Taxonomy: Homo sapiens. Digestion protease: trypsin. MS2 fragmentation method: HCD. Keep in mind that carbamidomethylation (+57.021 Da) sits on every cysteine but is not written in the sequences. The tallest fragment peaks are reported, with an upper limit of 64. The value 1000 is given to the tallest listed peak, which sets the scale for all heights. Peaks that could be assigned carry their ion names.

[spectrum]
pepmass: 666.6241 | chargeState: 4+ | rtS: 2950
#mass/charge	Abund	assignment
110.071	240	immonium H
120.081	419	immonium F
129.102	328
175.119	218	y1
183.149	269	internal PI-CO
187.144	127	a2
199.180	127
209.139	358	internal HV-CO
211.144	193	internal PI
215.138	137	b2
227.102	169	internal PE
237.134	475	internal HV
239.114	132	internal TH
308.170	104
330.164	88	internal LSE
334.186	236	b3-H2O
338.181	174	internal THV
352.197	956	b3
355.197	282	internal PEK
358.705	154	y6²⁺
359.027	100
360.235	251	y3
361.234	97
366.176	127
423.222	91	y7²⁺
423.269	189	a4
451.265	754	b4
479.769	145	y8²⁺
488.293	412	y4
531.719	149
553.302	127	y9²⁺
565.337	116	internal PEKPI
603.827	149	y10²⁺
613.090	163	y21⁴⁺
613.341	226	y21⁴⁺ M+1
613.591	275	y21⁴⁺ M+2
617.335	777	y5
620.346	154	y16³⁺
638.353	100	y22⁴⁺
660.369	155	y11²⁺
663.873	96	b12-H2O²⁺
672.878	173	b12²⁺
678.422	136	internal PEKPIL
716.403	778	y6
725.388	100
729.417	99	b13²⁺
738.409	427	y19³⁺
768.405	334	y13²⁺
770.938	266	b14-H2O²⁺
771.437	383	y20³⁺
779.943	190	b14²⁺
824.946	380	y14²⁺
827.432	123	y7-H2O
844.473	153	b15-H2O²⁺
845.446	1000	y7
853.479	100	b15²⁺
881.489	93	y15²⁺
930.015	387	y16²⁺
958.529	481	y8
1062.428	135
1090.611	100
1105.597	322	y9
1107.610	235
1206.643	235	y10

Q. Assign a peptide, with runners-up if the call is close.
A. ITHVPEKPILSELTFLEVEQGKR [99%]